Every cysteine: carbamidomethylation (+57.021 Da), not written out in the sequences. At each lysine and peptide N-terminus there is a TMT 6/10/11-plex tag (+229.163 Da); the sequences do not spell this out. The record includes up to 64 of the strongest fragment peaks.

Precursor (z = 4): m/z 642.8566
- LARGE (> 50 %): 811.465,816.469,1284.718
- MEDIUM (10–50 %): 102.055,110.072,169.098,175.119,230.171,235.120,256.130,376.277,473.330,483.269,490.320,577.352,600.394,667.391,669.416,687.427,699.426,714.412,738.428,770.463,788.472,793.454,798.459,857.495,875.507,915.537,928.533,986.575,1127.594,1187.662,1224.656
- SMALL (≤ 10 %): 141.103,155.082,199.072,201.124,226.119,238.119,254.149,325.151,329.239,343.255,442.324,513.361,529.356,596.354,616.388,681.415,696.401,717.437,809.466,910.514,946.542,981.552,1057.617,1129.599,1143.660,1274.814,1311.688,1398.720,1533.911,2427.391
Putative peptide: VLSASEVAALSSPASSAPHSGGK (99%)
PTMs: only the fixed ones | Calculated mass: 2567.3961 Da | Precursor mass error: +0.5 ppm | Bonds covered: 18 of 22 | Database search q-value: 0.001 | Organism: Homo sapiens | Neutral mass: 2567.397 Da | Order taken from the database: A14-A17
Identified fragments:
376.277,y1
490.320,y3
577.352,y4
714.412,y5
811.465,y6
1127.594,y10
1224.656,y11
1311.688,y12
1398.720,y13
329.239,b1
442.324,b2
529.356,b3
600.394,b4
687.427,b5
816.469,b6
915.537,b7
986.575,b8
1057.617,b9
696.401,y5-18
793.454,y6-18
669.416,b5-18
798.459,b6-18
788.472,a6
1284.718,p^2
141.103,int PA-28
169.098,int PA
201.124,int LS
235.120,int PH
238.119,int SPA-18
256.130,int SPA
102.055,Imm-E
110.072,Imm-H
230.171,whole tag

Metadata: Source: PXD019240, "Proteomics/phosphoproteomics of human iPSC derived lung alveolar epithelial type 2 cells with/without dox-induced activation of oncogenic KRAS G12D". Species sampled: Homo sapiens. Protease: trypsin. Source instrument: Q Exactive HF-X. Charge deconvolution was applied to those fragments whose charge was readable.